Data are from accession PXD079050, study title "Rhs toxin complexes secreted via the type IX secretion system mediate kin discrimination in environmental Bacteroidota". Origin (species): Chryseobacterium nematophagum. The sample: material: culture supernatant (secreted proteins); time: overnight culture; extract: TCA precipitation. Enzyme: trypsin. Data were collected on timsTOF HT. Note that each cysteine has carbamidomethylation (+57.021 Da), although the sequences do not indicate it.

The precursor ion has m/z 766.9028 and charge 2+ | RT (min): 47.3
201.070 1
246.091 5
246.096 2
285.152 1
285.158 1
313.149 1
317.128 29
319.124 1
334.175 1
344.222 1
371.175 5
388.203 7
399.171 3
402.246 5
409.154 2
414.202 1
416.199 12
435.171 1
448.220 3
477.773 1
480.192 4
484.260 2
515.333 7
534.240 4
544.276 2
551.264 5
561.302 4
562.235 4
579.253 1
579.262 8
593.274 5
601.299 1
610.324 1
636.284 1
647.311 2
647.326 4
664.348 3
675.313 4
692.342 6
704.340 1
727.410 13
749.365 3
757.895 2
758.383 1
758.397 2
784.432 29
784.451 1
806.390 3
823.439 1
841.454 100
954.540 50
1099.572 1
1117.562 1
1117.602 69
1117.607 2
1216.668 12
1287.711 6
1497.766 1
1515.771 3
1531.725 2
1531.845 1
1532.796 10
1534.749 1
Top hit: MNAVYLGGPDLGLGR
Match confidence: near certain, 99%
Monoisotopic mass: 1531.7817 Da
Bonds covered: 9 of 14
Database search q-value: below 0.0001
Annotated peaks: 246.09 b2 | 285.16 internal-NAV | 317.13 b3 | 334.18 internal-AVY | 388.20 a4 | 399.17 b4-17 | 402.25 y4 | 416.20 b4 | 448.22 internal-NAVY | 477.77 y10^2 | 515.33 y5 | 551.26 a5 | 562.24 b5-17 | 579.26 b5 | 664.35 a6 | 675.31 b6-17 | 692.34 b6 | 727.41 y7 | 749.37 b7 | 757.90 p-18^2 | 758.38 p-17^2 | 758.40 p-18^2+i | 784.43 y8 | 806.39 b8 | 823.44 y9-18 | 841.45 y9 | 954.54 y10 | 1117.60 y11 | 1216.67 y12 | 1287.71 y13 | 1532.80 p